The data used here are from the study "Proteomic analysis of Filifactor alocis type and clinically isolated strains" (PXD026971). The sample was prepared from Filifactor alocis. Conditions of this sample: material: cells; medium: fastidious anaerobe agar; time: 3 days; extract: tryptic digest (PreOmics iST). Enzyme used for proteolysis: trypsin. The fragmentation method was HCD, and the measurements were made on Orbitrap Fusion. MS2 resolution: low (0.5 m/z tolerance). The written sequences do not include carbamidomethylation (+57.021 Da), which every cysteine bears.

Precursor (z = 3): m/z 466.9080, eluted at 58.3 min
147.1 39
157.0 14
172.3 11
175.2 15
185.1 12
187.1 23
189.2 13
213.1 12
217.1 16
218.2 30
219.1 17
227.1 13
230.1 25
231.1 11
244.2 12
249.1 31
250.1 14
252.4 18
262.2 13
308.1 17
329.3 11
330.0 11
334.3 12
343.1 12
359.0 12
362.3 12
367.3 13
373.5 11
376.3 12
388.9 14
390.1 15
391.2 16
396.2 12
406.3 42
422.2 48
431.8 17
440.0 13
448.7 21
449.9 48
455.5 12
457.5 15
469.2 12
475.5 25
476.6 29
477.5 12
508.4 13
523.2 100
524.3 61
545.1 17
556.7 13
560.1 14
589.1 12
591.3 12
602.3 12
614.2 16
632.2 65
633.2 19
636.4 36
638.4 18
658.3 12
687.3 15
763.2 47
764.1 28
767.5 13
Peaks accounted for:
mz,ion
147.1,y1 +K
218.2,y2 +A
422.2,y4 +GF
523.2,y5 +T
636.4,y6 +I
767.5,y7 +M
448.7,y8²⁺ +E
406.3,b4
632.2,b6 +PE
763.2,b7 +M
591.3,b11²⁺
633.2,b6 isotope
764.1,b7 isotope
Potential peptides: {"KGYGPEMITGFAK": "99%"}
Precursor mass error: +0.6 ppm | Backbone bonds with an ion: 8 of 12 | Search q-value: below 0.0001 | Observed mass: 1397.702 Da | Order not fixed by the main ion series: K1-G4, G10-F11